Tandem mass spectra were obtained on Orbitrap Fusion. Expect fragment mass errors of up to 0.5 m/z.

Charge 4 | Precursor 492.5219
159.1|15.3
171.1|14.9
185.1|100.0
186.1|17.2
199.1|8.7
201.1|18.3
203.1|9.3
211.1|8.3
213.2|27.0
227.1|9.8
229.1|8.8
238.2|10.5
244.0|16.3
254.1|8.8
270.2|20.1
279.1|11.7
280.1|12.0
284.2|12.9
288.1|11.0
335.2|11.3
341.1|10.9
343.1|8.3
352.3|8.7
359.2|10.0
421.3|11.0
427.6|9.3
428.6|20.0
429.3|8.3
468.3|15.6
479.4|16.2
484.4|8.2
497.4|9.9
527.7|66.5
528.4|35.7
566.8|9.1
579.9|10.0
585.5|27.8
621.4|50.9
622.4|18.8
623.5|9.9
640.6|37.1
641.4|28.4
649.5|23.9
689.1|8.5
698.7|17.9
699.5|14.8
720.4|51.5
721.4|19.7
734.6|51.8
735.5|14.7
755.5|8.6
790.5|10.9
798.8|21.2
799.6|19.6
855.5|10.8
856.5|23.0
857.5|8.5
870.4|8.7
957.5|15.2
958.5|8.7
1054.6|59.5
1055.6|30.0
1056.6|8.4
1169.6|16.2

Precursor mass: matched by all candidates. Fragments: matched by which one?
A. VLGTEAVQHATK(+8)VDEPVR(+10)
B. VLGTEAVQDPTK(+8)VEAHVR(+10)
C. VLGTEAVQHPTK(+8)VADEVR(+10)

B
Matched b and y fragment ions: 14 for A, 23 for B and 16 for C.

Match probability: 0.99
Ions assigned:
mz,ion
185.1,y1
527.7,y9++
1054.6,y9
734.6,y13++
720.4,y6
621.4,y5
1055.6,y9 13C
585.5,y10++
213.2,b2
649.5,y11++
856.5,y7
270.2,b3
721.4,y6 13C
622.4,y5 13C
479.4,y8++
1169.6,y10
957.5,y8
284.2,y2
421.3,y3
958.5,y8 13C
857.5,y7 13C
211.1,y3++